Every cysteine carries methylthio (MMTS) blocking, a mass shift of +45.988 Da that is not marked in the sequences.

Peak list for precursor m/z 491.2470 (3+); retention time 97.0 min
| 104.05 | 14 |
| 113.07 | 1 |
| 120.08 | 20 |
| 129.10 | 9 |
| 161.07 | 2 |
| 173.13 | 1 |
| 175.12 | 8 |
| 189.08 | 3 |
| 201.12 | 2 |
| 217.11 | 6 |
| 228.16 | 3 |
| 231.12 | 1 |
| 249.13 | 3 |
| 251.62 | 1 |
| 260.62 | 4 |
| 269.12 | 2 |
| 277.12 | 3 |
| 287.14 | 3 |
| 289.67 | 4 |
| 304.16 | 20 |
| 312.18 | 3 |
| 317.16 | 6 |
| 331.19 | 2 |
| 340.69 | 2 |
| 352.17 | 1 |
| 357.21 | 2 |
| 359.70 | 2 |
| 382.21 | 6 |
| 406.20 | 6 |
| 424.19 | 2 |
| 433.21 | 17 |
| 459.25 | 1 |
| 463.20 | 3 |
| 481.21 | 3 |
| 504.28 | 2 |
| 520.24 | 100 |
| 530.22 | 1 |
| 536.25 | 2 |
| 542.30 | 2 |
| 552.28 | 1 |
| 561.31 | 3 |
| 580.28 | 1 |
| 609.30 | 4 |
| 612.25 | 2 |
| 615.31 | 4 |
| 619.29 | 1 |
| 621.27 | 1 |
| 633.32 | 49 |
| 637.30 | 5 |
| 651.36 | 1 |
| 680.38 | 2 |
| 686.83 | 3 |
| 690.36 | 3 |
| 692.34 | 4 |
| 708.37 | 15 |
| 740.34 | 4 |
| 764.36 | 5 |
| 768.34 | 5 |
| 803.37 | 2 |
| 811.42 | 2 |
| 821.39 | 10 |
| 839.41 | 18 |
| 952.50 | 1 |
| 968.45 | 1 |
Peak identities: 104.05 -> immonium M, 120.08 -> immonium F, 173.13 -> internal LS-CO, 175.12 -> y1, 201.12 -> internal LS, 251.62 -> y4-H2O^2, 260.62 -> y4^2, 277.12 -> internal EF, 287.14 -> y2-NH3, 304.16 -> y2, 317.16 -> y5^2, 352.17 -> internal FFG, 357.21 -> b3, 424.19 -> internal EFF, 433.21 -> y3, 481.21 -> internal EFFG, 520.24 -> y4, 552.28 -> internal KEFF, 615.31 -> y5-H2O, 633.32 -> y5, 651.36 -> b5, 680.38 -> a6, 686.83 -> y11^2, 690.36 -> b6-H2O, 708.37 -> b6, 764.36 -> y6, 803.37 -> y7-H2O, 811.42 -> a7, 821.39 -> y7, 839.41 -> b7, 952.50 -> b8, 968.45 -> y8
Candidate: VKEFFGMLSEER
Assignment confidence: near certain
Calculated monoisotopic mass: 1470.7177 Da; Share of listed intensity explained: 77%; Backbone bonds with an ion: 10 of 11; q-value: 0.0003; Species: Heligmosomoides polygyrus; Measured neutral mass: 1470.719 Da; Stretches of unproven order: K2-E3

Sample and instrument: The sample under study is from Heligmosomoides polygyrus bakeri. Experimental condition: material: excretory-secretory products; time: L4 stage (6 days post infection). Digestion enzyme: trypsin. MS instrument: LTQ Orbitrap Elite.